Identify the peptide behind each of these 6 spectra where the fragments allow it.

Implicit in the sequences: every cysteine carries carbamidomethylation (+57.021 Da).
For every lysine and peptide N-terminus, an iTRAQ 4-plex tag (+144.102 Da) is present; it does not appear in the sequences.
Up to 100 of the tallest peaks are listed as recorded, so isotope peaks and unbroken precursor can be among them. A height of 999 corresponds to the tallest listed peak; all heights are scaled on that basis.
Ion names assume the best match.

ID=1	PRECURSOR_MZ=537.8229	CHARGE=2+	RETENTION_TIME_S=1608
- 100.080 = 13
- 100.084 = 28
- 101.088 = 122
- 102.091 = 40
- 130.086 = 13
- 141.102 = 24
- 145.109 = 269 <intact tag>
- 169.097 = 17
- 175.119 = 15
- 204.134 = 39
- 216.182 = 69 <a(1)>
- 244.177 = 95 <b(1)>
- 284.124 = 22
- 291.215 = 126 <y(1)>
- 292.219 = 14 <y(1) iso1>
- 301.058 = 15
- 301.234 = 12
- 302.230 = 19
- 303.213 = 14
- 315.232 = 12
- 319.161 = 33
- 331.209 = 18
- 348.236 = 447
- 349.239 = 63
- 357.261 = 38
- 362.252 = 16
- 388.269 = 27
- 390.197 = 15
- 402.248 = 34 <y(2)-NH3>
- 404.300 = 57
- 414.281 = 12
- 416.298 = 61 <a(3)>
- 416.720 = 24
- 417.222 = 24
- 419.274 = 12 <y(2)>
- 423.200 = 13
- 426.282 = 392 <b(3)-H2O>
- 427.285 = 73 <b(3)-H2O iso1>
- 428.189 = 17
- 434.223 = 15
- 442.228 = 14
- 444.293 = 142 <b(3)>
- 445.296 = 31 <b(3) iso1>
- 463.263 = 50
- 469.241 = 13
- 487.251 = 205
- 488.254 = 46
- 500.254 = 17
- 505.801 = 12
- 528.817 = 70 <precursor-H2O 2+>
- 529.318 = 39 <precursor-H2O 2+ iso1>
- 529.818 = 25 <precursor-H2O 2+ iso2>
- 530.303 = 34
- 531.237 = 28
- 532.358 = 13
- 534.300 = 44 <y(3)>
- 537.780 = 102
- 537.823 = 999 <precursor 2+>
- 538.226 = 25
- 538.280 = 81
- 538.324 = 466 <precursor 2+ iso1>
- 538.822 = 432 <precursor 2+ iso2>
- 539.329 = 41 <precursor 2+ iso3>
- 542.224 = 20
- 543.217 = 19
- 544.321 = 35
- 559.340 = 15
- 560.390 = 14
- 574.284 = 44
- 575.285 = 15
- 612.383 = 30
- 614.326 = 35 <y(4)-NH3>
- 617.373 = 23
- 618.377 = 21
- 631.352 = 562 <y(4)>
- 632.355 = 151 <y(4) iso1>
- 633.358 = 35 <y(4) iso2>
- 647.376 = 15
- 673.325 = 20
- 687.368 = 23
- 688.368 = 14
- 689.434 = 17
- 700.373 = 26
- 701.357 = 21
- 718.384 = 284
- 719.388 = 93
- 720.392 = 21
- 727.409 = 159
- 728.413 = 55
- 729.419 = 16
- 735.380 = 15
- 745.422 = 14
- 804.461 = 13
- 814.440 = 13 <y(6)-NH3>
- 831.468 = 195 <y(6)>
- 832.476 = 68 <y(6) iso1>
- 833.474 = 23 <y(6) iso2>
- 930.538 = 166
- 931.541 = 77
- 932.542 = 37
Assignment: VVTPDQK (50%)

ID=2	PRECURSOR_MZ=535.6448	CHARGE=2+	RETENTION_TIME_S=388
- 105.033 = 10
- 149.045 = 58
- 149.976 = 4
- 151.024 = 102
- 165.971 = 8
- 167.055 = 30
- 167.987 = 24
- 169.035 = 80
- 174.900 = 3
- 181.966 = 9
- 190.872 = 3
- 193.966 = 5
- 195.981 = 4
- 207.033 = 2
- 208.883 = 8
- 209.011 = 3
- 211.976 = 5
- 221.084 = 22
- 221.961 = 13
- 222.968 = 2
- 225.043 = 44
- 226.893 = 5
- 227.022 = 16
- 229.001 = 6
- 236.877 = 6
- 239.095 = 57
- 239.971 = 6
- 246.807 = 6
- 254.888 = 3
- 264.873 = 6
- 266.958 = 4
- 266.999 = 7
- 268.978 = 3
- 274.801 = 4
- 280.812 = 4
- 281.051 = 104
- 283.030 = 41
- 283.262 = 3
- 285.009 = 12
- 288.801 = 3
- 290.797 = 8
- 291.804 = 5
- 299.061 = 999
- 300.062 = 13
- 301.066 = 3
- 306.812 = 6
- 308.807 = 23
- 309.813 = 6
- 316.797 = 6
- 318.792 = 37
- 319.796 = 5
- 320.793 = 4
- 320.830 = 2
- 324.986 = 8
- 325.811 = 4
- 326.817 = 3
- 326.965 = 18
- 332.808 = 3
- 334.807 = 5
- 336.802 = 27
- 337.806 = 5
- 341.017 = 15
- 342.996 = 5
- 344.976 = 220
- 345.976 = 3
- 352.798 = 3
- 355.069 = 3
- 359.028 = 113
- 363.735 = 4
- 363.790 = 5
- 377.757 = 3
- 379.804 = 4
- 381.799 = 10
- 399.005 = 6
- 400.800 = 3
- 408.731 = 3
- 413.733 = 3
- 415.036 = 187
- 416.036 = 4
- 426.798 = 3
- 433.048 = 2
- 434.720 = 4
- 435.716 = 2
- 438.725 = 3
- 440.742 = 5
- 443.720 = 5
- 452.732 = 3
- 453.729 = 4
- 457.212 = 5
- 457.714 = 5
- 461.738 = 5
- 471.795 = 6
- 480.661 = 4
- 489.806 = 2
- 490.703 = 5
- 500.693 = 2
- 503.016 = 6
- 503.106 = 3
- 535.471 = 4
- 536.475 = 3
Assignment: unknown

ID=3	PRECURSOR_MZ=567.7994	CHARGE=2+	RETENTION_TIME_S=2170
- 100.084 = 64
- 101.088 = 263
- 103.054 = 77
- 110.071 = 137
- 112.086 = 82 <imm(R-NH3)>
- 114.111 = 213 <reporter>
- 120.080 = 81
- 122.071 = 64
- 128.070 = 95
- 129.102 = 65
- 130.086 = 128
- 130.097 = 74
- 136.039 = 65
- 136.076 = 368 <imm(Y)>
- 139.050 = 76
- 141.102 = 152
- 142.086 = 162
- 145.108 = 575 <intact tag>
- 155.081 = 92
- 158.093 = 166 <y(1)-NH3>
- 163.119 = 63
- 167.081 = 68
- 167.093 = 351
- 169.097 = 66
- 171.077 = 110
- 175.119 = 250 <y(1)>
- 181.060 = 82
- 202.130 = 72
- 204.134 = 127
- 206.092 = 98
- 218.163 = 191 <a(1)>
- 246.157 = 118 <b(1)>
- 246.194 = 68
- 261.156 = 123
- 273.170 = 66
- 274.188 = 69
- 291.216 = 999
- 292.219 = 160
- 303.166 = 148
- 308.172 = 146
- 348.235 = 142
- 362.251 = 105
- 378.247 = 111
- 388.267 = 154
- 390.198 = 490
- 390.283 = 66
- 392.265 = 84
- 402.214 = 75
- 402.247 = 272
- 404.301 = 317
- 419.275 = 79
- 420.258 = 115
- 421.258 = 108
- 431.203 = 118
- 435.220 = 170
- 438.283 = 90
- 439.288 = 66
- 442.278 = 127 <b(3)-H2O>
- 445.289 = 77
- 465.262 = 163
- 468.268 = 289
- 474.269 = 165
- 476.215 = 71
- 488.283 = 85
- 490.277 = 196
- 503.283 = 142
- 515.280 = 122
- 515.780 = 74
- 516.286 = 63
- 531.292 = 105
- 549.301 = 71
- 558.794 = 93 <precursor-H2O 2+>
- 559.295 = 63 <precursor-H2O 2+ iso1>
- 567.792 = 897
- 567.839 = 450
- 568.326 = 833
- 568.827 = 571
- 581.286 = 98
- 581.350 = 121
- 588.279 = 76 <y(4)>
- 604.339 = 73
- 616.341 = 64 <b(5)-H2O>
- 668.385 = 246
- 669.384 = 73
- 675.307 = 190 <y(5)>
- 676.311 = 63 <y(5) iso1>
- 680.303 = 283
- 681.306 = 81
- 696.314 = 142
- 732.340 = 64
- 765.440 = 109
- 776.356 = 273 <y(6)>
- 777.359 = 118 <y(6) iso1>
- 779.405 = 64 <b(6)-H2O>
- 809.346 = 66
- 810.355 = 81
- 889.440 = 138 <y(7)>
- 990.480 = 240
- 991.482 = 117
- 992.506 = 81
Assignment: TITSSYYR (90%)

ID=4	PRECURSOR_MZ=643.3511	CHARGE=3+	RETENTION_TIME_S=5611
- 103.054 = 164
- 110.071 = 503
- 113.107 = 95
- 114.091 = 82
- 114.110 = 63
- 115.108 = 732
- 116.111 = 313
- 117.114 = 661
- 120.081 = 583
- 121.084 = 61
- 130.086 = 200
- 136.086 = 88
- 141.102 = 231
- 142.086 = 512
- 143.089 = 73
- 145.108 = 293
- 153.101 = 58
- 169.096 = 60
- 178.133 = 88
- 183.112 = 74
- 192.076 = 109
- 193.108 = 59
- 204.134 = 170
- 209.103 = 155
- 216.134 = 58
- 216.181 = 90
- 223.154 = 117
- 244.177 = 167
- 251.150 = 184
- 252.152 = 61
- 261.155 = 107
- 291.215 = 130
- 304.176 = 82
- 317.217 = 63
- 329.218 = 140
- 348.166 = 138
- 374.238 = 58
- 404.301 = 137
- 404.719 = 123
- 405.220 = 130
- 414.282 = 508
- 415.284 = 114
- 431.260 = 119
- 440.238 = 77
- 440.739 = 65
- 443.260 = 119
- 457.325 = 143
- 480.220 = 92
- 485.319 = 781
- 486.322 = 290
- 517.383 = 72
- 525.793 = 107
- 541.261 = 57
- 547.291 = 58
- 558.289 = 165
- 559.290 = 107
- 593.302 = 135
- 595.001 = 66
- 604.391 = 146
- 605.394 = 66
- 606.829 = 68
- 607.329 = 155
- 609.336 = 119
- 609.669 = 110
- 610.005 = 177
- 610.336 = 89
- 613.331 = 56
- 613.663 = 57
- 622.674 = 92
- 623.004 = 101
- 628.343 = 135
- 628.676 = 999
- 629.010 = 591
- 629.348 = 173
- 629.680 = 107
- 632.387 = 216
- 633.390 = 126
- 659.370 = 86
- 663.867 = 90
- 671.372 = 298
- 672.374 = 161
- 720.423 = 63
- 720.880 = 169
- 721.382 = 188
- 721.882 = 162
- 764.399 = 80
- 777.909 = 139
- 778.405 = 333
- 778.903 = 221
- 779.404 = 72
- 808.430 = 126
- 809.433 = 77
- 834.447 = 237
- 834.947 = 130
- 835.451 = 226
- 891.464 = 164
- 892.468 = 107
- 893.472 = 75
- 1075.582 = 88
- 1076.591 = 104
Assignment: no confident match

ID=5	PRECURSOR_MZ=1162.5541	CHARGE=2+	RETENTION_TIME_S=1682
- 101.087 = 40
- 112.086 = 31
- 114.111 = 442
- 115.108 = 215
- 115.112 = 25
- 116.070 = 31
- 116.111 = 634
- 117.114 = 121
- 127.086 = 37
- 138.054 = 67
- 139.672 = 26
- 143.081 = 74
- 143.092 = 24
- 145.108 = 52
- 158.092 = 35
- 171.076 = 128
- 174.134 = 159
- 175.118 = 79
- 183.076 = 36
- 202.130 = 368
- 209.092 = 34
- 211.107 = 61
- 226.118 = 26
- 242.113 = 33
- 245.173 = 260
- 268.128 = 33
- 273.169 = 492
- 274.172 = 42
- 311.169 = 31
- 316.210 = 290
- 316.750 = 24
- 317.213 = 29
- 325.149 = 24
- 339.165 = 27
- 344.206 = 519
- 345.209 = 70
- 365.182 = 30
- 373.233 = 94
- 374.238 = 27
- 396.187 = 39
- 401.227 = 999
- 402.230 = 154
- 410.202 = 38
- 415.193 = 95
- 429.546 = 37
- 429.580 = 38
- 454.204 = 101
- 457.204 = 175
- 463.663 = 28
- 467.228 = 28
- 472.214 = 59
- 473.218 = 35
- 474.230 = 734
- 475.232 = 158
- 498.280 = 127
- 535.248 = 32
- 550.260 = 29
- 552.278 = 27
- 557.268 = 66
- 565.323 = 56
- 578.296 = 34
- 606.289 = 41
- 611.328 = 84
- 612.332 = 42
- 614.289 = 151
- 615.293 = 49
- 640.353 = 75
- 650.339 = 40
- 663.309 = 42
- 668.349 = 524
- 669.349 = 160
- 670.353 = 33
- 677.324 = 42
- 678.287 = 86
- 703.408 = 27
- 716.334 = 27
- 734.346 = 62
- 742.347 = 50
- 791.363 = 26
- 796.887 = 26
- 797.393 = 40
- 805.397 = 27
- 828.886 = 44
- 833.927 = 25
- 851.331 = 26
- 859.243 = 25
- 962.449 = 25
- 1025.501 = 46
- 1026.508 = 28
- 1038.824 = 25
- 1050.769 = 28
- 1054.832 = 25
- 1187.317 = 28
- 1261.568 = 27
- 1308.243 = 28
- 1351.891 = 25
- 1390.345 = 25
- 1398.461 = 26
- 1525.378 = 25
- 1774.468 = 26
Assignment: unidentified

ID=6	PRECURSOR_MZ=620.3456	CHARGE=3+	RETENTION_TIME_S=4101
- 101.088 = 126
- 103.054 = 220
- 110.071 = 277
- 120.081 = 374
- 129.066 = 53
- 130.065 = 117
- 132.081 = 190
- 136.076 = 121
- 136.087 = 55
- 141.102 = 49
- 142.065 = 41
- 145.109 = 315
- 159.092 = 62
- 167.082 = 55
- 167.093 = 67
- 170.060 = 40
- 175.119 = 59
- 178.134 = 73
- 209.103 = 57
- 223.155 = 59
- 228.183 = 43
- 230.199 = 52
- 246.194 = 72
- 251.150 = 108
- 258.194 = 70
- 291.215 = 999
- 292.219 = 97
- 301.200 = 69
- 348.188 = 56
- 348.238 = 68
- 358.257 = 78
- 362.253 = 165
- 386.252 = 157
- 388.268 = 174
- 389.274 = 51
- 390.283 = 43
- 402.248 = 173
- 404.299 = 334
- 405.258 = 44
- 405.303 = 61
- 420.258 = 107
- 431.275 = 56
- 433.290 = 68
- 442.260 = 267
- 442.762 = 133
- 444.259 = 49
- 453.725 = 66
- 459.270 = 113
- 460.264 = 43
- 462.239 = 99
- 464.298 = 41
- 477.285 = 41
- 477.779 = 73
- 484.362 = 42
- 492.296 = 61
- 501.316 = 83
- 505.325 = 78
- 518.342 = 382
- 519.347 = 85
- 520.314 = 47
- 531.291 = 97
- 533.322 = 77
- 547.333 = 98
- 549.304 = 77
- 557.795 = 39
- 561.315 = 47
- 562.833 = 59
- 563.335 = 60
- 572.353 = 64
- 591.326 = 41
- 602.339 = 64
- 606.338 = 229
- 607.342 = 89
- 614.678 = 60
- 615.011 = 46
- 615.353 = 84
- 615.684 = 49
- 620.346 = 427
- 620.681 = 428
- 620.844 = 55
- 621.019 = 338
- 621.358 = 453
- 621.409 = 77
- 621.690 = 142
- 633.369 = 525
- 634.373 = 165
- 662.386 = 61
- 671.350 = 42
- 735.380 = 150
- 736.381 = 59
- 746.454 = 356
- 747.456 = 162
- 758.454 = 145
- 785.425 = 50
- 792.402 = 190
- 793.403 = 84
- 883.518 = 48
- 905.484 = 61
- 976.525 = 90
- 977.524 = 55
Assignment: unknown

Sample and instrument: The sample analysed here came from Homo sapiens. Sample conditions: material: brain vessel tissue; groups in itraq mix: control and three intracranial aneurysm subgroups (pooled). Enzyme used for proteolysis: trypsin. Fragmentation was carried out by HCD, with LTQ Orbitrap as the instrument.